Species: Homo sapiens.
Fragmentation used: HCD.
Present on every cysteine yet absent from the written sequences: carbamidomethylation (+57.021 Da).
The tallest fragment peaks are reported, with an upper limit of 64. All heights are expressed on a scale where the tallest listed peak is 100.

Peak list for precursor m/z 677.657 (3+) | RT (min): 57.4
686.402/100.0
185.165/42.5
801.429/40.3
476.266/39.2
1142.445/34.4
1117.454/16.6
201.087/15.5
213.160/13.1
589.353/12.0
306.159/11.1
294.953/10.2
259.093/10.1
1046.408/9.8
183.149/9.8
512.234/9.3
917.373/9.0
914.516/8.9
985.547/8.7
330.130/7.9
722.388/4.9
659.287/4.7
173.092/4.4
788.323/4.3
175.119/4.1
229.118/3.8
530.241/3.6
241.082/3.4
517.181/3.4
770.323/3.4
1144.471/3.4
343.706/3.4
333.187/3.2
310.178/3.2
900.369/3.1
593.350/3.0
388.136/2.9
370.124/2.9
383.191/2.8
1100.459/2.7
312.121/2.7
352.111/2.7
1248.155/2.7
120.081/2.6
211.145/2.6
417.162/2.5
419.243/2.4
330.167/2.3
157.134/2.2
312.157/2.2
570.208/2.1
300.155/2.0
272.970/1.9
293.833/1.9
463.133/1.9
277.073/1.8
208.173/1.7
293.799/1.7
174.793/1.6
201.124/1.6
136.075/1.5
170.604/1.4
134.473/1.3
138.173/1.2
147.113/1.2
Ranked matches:
* AEESLEEEEALDPLGIMR, 0.99
Modified residues: none | Bonds covered: 16 of 17 | Protein: HCLS1-binding protein 3 (HS1BP3, Q53T59) | Location: 191-208 | Protein's organism: Homo sapiens | Order not shown by the fragments: A1-E2
Fragment ions:
- a(2), 173.092
- y(1), 175.119
- PL-CO internal, 183.149
- b(2), 201.087
- SL internal, 201.124
- PL internal, 211.145
- LD internal, 229.118
- EE-H2O internal, 241.082
- EE internal, 259.093
- ALD internal, 300.155
- y(2), 306.159
- b(3)-H2O, 312.121
- ESL-H2O internal, 312.157
- b(3), 330.130
- ESL internal, 330.167
- y(6)++, 343.706
- EEE-H2O internal, 370.124
- DPLG internal, 383.191
- EEE internal, 388.136
- b(4), 417.162
- y(3), 419.243
- y(4), 476.266
- b(5)-H2O, 512.234
- EEEE internal, 517.181
- b(5), 530.241
- y(5), 589.353
- b(6), 659.287
- y(6), 686.402
- b(7)-H2O, 770.323
- b(7), 788.323
- y(7), 801.429
- y(8), 914.516
- b(8), 917.373
- y(9), 985.547
- b(9), 1046.408
- b(10), 1117.454